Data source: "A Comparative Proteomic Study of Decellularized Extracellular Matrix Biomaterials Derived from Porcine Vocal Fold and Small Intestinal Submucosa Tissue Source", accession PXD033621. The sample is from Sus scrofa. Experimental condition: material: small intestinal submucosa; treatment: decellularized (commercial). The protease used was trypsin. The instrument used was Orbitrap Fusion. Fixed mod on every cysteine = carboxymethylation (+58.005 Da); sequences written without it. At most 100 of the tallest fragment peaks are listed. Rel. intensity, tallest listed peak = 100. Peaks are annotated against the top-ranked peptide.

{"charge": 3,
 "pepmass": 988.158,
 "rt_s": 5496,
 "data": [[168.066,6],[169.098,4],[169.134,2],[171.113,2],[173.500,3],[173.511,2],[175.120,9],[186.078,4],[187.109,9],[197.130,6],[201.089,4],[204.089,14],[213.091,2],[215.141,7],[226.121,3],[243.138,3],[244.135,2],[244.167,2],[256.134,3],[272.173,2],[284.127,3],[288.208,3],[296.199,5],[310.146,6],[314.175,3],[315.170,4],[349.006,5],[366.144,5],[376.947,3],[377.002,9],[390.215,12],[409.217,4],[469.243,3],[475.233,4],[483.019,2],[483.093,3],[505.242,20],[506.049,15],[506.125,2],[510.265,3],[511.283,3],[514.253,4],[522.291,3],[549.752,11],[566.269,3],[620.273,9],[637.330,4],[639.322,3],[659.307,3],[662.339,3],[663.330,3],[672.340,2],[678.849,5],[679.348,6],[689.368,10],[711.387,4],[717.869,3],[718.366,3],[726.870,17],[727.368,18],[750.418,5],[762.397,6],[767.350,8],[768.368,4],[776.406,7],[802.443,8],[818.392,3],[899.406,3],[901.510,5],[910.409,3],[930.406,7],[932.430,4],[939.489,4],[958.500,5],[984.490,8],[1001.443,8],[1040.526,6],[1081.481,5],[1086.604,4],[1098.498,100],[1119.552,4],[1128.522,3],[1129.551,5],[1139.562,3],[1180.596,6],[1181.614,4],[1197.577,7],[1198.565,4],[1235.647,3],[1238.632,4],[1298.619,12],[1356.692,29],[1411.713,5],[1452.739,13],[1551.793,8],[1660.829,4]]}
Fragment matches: 175.120: y1; 390.215: y3; 505.242: y4; 620.273: y5; 767.350: y6; 930.406: y7; 1001.443: y8; 1098.498: y9; 549.752: y9^2+; 1197.577: y10; 1298.619: y11; 1411.713: y12; 243.138: b2; 314.175: b3; 514.253: b5; 984.490: b9; 1180.596: b11; 1452.739: b14; 726.870: b14^2+; 1551.793: b15; 776.406: b15^2+; 1081.481: y9-NH3; 659.307: b6-H2O; 717.869: b14-H2O^2+; 718.366: b14-NH3^2+; 215.141: a2; 169.098: internal PA; 169.134: internal PV-CO; 171.113: internal LG; 187.109: internal VS; 197.130: internal PV; 201.089: internal AE; 469.243: internal PVSNA; 727.368: b14^2+ M+1
Top hit: EIAEAYLGHPVSNAVITVPAYFN(deam)DSQR
Reliability: secure
Competing matches: none close
Matched intensity: 54% | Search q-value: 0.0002 | Order taken from the database: E1-I2, E4-A5, Y6-H9, P10-V11, S12-A14, S25-Q26